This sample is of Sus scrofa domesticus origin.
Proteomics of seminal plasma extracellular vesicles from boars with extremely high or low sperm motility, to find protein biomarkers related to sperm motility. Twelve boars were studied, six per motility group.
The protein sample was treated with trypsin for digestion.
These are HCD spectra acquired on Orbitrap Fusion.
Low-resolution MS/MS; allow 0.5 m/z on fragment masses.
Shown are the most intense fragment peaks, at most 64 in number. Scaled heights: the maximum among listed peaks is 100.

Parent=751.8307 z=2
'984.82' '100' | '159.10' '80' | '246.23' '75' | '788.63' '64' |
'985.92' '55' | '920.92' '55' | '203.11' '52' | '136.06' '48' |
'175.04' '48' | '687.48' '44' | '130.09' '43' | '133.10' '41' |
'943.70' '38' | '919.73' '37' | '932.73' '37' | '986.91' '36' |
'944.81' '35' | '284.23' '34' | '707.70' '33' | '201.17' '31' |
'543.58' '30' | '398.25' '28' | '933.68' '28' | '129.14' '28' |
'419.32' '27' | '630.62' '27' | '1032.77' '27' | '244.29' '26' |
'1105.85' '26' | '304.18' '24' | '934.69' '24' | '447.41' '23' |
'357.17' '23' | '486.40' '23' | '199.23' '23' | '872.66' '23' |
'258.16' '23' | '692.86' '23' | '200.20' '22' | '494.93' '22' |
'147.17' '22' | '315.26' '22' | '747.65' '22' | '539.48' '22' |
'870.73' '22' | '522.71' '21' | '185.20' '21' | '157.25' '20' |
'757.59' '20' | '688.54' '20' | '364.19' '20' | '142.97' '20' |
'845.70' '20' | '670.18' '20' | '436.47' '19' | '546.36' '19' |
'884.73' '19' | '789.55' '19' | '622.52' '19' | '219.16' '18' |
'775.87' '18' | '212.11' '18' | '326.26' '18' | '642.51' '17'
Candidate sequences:
#1 WPNWMTGGPDN(deam)AR	98%
PTMs: deamidation on N11; Molecular formula: C66H91N19O20S; Calculated mass: 1501.6408 Da; Measured neutral mass: 1501.647 Da; Order not shown by the fragments: W1-P2, G7-N11
Peak assignments: 157.25 = y1-H2O, 175.04 = y1, 246.23 = y2, 284.23 = b2, 398.25 = b3, 687.48 = y7, 688.54 = y7 iso1, 788.63 = y8, 789.55 = y8 iso1, 919.73 = y9